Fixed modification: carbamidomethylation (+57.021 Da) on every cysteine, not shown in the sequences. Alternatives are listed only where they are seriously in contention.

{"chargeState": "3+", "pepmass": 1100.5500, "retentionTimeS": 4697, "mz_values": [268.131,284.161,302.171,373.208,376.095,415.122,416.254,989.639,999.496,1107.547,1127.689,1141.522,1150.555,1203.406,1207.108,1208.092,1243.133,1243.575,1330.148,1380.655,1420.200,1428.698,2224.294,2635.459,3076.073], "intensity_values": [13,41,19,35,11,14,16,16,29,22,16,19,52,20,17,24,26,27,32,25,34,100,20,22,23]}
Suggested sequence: STIAAPTSSALSSQPIFTTAIDDR(+10)CELSSPR(+10)
Posterior probability: 60%
Observed mass: 3298.628 Da
Labelled peaks: {"284.161": "b3-H2O+", "302.171": "b3+", "373.208": "b4+", "999.496": "y17++", "1150.555": "y20++", "1207.108": "y21++", "1420.200": "y26-NH3++", "1428.698": "y26++"}

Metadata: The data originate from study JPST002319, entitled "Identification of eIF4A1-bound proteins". Sampled organism(s): Homo sapiens. Recorded for this sample: strain: HEK293; material: cells; extract: streptavidin pulldown; silac mix: light naive cells vs heavy SBP-tagged eIF4A1-expressing cells. Protease: trypsin. Data were collected on Q Exactive.